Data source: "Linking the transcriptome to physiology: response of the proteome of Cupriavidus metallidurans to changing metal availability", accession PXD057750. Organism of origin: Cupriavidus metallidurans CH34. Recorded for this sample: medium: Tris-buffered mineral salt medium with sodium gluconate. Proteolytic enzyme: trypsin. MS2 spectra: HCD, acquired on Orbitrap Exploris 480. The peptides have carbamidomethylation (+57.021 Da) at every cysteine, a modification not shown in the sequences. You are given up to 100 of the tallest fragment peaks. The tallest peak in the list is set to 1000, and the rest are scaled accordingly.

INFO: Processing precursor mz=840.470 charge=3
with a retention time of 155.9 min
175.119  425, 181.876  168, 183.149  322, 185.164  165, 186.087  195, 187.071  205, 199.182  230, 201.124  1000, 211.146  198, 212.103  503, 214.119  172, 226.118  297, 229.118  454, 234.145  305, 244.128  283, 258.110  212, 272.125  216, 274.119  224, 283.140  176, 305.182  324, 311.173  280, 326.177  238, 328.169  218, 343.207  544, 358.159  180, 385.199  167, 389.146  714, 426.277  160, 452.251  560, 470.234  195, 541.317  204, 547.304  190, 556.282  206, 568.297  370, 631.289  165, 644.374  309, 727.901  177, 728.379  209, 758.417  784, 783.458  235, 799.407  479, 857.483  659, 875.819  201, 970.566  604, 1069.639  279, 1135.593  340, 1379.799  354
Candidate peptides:
1) DLEPIGMVALTPNVVLVNTSIPAR - 0.90
Modifications: none; Formula: C112H191N29O34S; Theoretical neutral mass: 2518.3829 Da; Matched intensity: 49%; From protein: Extra-cytoplasmic solute receptor protein (bug, Q1LCI9); Protein positions: 122-145; Protein's organism: Cupriavidus metallidurans; Stretches of unproven order: D1-L2, P4-I5, G6-T11, P12-V14, T19-I21, P22-A23
Marked peaks:
- y1, 175.119
- internal PI-CO, 183.149
- a2, 201.124
- internal PI, 211.146
- internal PN, 212.103
- internal NV, 214.119
- b2, 229.118
- internal PNV, 311.173
- y3, 343.207
- b3, 358.159
- b5, 568.297
- y6, 644.374
- y7, 758.417
- y8, 857.483
- y9, 970.566
- y10, 1069.639
- y13, 1379.799